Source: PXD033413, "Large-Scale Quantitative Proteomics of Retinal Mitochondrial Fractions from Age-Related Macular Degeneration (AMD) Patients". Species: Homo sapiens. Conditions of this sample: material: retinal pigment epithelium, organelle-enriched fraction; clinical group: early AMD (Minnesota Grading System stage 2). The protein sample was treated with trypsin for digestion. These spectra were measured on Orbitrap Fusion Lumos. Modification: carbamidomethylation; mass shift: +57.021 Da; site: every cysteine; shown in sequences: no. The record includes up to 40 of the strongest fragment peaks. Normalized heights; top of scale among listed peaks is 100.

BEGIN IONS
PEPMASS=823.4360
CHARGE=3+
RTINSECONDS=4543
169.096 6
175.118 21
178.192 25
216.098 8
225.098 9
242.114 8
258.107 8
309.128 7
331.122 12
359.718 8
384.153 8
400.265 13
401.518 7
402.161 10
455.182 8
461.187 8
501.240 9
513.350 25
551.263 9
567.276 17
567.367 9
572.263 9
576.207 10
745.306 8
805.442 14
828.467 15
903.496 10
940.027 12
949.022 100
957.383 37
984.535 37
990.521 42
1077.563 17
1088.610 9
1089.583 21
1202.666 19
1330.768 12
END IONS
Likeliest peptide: VSQDAAPGSPLDKLVSSTSDLPKR
Confidence: 0.99
Mods: none
Formula: C105H178N30O38
Calculated monoisotopic mass: 2467.2918 Da
Explained intensity: 70%
Bond coverage: 12 of 23
Residues the ladder does not order: V1-Q3, D4-A5, P7-S9, P10-D12, S17-D20, P22-K23
Ions assigned: 949.022: y18(2+); 990.521: y9; 984.535: y19(2+); 513.350: y4; 1089.583: y10; 175.118: y1; 1202.666: y11; 567.276: PGSPLD internal; 1077.563: y21(2+); 828.467: y15(2+); 400.265: y3; 1330.768: y12; 331.122: SQD internal; 940.027: y18-18(2+); 903.496: y8; 402.161: SQDA internal; 572.263: b6; 216.098: SQ internal; 258.107: DAA internal; 242.114: PGS internal; 169.096: b2-18